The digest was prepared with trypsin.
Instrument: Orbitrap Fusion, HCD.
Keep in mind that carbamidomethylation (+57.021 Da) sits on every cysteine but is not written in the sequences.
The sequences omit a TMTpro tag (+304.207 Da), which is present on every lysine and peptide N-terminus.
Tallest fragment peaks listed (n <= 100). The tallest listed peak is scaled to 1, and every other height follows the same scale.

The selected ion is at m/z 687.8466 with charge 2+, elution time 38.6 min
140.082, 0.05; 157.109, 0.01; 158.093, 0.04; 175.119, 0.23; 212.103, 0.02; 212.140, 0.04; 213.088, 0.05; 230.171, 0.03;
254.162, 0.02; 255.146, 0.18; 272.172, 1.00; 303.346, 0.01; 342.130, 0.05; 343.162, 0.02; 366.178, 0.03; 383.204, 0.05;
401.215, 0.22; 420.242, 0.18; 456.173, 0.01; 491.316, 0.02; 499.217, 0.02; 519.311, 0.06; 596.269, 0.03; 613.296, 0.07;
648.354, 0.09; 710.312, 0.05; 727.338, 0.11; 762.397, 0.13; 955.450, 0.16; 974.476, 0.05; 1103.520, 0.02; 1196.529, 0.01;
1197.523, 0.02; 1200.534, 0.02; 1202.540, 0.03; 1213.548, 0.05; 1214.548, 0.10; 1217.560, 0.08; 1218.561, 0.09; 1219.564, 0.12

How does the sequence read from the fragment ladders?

From precursor m/z 687.8466 and charge 2+, the neutral mass comes to 1373.679 Da.

y ions in order from the C-terminus, measured from water plus a proton (19.018):
y1 175.119: +156.101 = R
y2 272.172: +97.053 = P
y3 401.215: +129.043 = E
y5 613.296: +212.081 = perhaps D + P (order unknown)
y6 727.338: +114.042 = N
y8 955.450: +228.112 = perhaps D + L/I, or E + V, or M + P (order unknown)
MH+ - last y ion: 419.24 = D with the terminal +304.21

b ladder (N-terminus first), start = proton (1.007):
b1 420.242: +419.235 = D with the terminal +304.21
b2 519.311: +99.069 = V
b3 648.354: +129.043 = E
b4 762.397: +114.043 = N
b6 974.476: +212.079 = perhaps D + P (order unknown)
b7 1103.520: +129.044 = E
Last b ion to whole peptide (MH+, less water): 253.16 = perhaps P + R (order unknown)

That gives DVEN<gap 212.079>EPR; these steps do not settle the rest.

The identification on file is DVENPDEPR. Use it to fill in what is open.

PD accounts for the 212.079 gap (calc. 212.080).
The whole peptide comes to 1373.675 Da, against 1373.679 measured.

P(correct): 99%
Fragment annotation: 157.11 [y1-H2O] | 158.09 [y1-NH3] | 175.12 [y1] | 212.10 [NP internal] | 213.09 [PD internal] | 254.16 [y2-H2O] | 255.15 [y2-NH3] | 272.17 [y2] | 342.13 [PDE internal] | 343.16 [VEN internal] | 383.20 [y3-H2O] | 401.22 [y3] | 420.24 [b1] | 456.17 [ENPD internal] | 491.32 [a2] | 499.22 [y4-NH3] | 519.31 [b2] | 596.27 [y5-NH3] | 613.30 [y5] | 648.35 [b3] | 710.31 [y6-NH3] | 727.34 [y6] | 762.40 [b4] | 955.45 [y8] | 974.48 [b6] | 1103.52 [b7]